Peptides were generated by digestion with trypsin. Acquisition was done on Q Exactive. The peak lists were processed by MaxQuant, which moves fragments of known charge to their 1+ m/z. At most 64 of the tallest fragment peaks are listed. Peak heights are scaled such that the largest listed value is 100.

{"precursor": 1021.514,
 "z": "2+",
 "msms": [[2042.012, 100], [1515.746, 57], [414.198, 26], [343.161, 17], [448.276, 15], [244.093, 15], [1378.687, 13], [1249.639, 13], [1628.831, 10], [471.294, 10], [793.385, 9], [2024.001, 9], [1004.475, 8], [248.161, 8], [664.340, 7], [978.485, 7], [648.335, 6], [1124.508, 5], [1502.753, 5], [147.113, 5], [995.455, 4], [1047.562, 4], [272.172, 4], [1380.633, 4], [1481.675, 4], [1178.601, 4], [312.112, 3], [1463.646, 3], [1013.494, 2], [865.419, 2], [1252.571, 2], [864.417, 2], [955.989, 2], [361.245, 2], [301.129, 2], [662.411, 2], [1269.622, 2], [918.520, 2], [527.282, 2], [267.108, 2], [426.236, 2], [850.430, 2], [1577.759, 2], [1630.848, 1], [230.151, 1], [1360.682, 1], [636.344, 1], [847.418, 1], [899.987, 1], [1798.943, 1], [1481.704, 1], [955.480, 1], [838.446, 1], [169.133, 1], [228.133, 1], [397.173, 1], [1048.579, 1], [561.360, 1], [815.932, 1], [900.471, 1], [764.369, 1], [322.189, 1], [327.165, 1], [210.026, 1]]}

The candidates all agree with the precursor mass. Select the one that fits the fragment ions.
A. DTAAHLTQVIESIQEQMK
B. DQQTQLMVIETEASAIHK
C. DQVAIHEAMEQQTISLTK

(C)
Ion types: b and y; matched: 1 for A, 4 for B and 28 for C.

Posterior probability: 0.99
Ion assignments:
147.113  y1
248.161  y2
361.245  y3
448.276  y4
561.360  y5
662.411  y6
918.520  y8
1047.562  y9
1178.601  y10
1249.639  y11
1378.687  y12
1515.746  y13
1628.831  y14
850.430  y15++
1798.943  y16
899.987  y16++
244.093  b2
343.161  b3
414.198  b4
527.282  b5
664.340  b6
793.385  b7
864.417  b8
995.455  b9
1124.508  b10
1252.571  b11
1380.633  b12
1481.675  b13
230.151  y2-H2O
1360.682  y12-H2O
955.480  y17-NH3++
397.173  b4-NH3
1463.646  b13-H2O
636.344  a6
2042.012  precursor
228.133  QV internal
267.108  HE internal
322.189  AIH internal
865.419  b8 iso1
955.989  y17-NH3++ iso1